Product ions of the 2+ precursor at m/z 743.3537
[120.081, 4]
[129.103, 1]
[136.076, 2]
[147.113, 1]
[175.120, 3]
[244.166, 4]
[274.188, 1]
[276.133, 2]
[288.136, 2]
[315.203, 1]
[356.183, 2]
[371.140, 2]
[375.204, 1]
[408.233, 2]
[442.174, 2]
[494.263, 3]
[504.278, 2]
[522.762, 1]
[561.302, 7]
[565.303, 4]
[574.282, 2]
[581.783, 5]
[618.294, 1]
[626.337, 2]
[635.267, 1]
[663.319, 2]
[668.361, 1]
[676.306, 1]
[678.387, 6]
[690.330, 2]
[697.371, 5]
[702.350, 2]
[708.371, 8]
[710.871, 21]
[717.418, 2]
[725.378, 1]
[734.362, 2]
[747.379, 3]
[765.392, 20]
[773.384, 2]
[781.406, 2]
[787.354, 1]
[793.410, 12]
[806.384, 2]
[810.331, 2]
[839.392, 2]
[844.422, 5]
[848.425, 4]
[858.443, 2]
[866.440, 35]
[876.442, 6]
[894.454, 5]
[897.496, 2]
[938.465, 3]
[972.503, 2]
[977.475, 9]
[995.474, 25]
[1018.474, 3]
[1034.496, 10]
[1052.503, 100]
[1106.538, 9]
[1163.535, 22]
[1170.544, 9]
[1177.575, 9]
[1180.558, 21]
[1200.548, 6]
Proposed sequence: ASFQGETGFGSLER (almost certain, 99%)
Mods: none | Calculated monoisotopic mass: 1484.6896 Da | Error: +2.2 ppm | Bond coverage: 8 of 13 | Species: Toxoplasma gondii | Observed mass: 1484.693 Da | Stretches of unproven order: A1-F3, G5-E6, S11-E13
Annotation: 120.081: imm. F, 175.120: y(1), 288.136: b(3)-H2O, 504.278: y(4), 561.302: y(5), 581.783: y(11)-H2O^2+, 708.371: y(6), 747.379: y(7)-H2O, 765.392: y(7), 848.425: y(8)-H2O, 866.440: y(8), 977.475: y(9)-H2O, 1034.496: y(10)-H2O, 1052.503: y(10), 1163.535: y(11)-NH3, 1180.558: y(11)

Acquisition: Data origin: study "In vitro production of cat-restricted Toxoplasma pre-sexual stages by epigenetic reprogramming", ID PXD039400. The study covers Homo sapiens and Toxoplasma gondii RH. Conditions of this sample: strain: RH AP2XII-1 mAID / AP2XI-2 mAID; material: infected human foreskin fibroblast cells; genotype: AP2XII-1 and AP2XI-2 conditional double knockdown (auxin-inducible degron); treatment: indole-3-acetic acid (AP2 depletion); time: 48 h; medium: DMEM with 10% fetal bovine serum. Enzymatic digestion was performed using trypsin. Run on Q Exactive HF.